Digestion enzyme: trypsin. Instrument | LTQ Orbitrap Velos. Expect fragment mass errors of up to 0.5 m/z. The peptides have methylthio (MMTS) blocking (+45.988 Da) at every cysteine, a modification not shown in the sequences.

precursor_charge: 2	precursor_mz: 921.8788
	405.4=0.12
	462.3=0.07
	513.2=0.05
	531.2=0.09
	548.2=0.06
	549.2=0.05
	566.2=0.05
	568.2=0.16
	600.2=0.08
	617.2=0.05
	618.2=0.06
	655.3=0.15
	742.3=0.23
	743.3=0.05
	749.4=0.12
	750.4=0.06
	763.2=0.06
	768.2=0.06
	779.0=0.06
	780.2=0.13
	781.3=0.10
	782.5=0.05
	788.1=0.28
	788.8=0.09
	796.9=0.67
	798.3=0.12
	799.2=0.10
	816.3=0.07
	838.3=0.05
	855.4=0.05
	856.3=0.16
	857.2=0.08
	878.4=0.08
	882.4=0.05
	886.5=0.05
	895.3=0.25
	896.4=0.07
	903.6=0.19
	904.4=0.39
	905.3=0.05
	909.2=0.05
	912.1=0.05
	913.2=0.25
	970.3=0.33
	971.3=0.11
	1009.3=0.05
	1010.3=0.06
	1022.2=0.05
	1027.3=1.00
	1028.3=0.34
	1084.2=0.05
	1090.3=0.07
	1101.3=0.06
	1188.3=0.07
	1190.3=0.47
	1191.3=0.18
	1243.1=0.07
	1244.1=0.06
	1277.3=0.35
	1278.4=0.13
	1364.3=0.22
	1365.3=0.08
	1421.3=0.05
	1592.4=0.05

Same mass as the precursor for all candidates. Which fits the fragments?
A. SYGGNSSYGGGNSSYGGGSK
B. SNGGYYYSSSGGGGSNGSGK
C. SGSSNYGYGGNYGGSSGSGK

A. Matched b and y ions by option: 19 for A, 4 for B and 8 for C.

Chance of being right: 99%
Peak labels: 548.2 -> b6-H2O | 566.2 -> b6 | 568.2 -> y6 | 655.3 -> y7 | 742.3 -> y8 | 743.3 -> y8 isotope | 768.2 -> y17 2+ | 788.1 -> a8 or y18-H2O 2+ | 796.9 -> y18 2+ | 798.3 -> b8-H2O | 816.3 -> b8 | 838.3 -> y9-H2O | 855.4 -> b9-H2O | 856.3 -> y9 or b9-NH3 | 878.4 -> y19 2+ | 895.3 -> y10-H2O | 912.1 -> b10-H2O | 970.3 -> y11 | 971.3 -> y11 isotope | 1009.3 -> y12-H2O | 1010.3 -> y12-NH3 | 1027.3 -> y12 | 1028.3 -> y12 isotope | 1084.2 -> b12-NH3 | 1101.3 -> b12 | 1188.3 -> b13 | 1190.3 -> y13 | 1191.3 -> y13 isotope | 1277.3 -> y14 | 1278.4 -> y14 isotope | 1364.3 -> y15 | 1365.3 -> y15 isotope | 1421.3 -> b15-NH3